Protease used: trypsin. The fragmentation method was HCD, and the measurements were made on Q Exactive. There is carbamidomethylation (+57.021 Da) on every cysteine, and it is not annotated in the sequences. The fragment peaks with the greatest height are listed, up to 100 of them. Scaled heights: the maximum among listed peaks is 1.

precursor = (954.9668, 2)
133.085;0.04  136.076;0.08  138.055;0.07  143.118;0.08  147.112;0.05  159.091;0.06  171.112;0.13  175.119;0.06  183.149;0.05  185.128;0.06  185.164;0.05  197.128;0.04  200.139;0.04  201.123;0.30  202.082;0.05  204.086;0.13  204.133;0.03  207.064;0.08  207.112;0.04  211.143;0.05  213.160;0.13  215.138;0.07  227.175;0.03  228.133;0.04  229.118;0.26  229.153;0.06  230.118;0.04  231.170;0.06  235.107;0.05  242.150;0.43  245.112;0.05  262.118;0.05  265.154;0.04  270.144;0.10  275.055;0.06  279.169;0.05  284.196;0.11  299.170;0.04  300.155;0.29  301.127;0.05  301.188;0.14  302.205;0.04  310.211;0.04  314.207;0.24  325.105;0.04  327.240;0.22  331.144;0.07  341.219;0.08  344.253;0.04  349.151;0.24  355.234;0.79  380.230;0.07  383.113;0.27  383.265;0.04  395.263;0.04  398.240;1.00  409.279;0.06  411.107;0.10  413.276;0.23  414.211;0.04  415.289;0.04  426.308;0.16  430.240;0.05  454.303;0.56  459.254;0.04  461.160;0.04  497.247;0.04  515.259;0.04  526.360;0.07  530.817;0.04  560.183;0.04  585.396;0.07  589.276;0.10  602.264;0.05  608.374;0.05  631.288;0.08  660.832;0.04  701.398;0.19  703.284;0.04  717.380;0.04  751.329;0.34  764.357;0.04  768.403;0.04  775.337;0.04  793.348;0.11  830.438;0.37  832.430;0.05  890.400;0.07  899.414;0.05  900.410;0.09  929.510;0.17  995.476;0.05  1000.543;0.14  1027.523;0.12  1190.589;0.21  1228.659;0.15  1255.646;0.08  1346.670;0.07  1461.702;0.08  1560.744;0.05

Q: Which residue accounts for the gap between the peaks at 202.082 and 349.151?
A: A gap of 147.069 fits phenylalanine (F), residue mass 147.068.

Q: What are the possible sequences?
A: {"NSFVDGVYGTTCPIPPGK": 0.99}

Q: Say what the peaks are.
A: y4 398.240, b3 349.151, y11 1190.589, y3 301.188, y10 1027.523, imm(Y) 136.076, y14 1461.702, y4-H2O 380.230, y13 1346.670, b3-H2O 331.144, b2 202.082, y6 608.374, b6-H2O 602.264, y1 147.112, y15 1560.744, y7 768.403, y2 204.133

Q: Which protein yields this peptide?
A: (thale cress) hypothetical protein (AXX17_At1g70610, A0A178WJJ9, Arabidopsis thaliana), residues 92 to 109 (other genes whose proteins hold it: 2).

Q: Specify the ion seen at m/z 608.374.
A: Identity of m/z 608.374: y6 - the last 6 residues (PIPPGK), charge 1+.

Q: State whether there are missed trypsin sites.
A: There are none.